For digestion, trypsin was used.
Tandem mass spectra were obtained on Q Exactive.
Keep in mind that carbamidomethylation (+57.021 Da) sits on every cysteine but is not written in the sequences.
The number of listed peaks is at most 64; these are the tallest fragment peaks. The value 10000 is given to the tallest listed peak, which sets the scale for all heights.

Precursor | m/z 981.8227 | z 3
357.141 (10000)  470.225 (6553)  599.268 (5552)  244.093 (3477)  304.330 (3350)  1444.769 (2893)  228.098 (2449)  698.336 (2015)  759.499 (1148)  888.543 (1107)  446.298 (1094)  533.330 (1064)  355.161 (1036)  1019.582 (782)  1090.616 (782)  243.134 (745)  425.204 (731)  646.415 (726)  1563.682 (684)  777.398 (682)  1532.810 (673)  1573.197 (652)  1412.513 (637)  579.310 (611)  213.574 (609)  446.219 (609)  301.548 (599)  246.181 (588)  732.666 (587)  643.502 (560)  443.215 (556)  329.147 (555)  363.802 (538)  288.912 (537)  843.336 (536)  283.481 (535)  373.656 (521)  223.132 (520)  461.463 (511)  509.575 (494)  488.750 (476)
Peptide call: [Acetyl]-ANELEVAEELANSSPEQAMELLSSIVK (prob. 0.99)
Molecular formula: C125H207N31O48S; Calculated monoisotopic mass: 2942.4430 Da; Precursor mass error: +1.1 ppm; Backbone bonds with an ion: 14 of 26; Stretches of unproven order: A1-N2, A7-S14, P15-Q17, S24-I25, V26-K27
Ions assigned: y2 (246.181), y4 (446.298), y5 (533.330), y6 (646.415), y7 (759.499), y8 (888.543), y9 (1019.582), y10 (1090.616), y13 (1444.769), b2 (228.098), b3 (357.141), b4 (470.225), b5 (599.268), b6 (698.336), a3 (329.147), int(EL) (243.134), int(NE) (244.093), int(PEQ) (355.161), int(AEEL) (443.215)